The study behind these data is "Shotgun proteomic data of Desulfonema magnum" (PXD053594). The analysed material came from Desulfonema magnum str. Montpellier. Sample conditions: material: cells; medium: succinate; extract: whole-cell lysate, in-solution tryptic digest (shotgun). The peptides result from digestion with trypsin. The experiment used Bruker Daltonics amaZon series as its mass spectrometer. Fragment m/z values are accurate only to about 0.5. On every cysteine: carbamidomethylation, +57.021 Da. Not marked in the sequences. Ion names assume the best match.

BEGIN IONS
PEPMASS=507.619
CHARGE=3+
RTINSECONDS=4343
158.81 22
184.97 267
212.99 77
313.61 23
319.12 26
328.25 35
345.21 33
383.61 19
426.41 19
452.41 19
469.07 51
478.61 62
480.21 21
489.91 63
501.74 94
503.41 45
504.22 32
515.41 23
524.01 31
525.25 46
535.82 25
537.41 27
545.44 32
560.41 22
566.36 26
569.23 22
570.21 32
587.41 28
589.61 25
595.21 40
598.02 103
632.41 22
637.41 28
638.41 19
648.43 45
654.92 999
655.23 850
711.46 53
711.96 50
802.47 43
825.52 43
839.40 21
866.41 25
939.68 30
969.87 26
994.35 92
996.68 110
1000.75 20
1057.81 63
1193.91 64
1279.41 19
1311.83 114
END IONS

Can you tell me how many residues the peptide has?
Number of residues: 15.

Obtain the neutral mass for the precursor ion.
Neutral mass = 3 × (m/z − 1.00728) = 1519.835 Da.

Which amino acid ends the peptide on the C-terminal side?
K, that is, lysine.

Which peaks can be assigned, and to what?
566.36  y5+
637.41  y6+
319.12  y6++
654.92  y13++
711.46  y14++
212.99  b2+
328.25  b3+
866.41  b9-H2O+
184.97  a2+
501.74  precursor-H2O+++

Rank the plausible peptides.
  VLDGEAIVSAPKPPK (prob. 0.99)

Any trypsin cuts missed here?
Missed cleavages: none.

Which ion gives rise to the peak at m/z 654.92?
That peak, m/z 654.92, is y13++: the last 13 residues (DGEAIVSAPKPPK), charge 2+.

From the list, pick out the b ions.
b2 and b3.

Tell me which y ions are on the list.
y5, y6, y13 and y14.